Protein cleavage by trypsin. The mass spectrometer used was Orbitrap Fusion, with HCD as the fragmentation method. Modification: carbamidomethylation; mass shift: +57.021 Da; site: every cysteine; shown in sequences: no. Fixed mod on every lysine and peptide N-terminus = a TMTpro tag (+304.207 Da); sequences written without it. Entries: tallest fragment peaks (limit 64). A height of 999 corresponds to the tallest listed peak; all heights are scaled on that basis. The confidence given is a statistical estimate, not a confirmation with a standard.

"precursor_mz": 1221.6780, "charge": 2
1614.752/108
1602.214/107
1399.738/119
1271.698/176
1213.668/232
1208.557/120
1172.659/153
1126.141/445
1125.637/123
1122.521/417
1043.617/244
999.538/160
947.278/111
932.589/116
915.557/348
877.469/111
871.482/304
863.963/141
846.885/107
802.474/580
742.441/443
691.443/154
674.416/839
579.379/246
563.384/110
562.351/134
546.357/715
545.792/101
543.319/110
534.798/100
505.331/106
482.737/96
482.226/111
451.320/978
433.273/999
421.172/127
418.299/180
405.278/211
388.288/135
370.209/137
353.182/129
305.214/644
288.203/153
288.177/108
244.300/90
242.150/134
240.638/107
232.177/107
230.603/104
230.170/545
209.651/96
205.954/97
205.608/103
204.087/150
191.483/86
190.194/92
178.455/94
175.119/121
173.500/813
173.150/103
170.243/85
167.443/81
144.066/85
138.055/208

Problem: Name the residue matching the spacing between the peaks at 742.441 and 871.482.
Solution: They sit 129.041 apart, and that matches glutamate (E) (residue mass 129.043).

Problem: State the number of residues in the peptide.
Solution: Length: 15 residues.

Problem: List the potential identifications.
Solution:
#1 QLQQLQEGTLQEYQK: 0.99

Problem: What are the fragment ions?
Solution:
| m/z | ion |
|---|---|
| 433.273 | b1 |
| 451.320 | y1 |
| 674.416 | b3 |
| 546.357 | b2 |
| 305.214 | tag ion |
| 802.474 | b4 |
| 742.441 | y3 |
| 915.557 | b5 |
| 871.482 | y4 |
| 579.379 | y2 |
| 1043.617 | b6 |
| 1213.668 | y7 |
| 405.278 | a1 |
| 999.538 | y5 |
| 1172.659 | b7 |
| 370.209 | int(LQQ) |
| 242.150 | int(LQ) |
| 562.351 | y2-NH3 |
| 421.172 | int(QEY) |
| 1399.738 | y9 |

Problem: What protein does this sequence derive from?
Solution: SDS3 homolog, SIN3A corepressor complex component (Suds3, M0RBT5), residues 93 to 107; number of other genes with the same peptide: 1.

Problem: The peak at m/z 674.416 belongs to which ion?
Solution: m/z 674.416: b3, the first 3 residues (QLQ), charge 1+.

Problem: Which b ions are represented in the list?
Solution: b1, b2, b3, b4, b5, b6 and b7.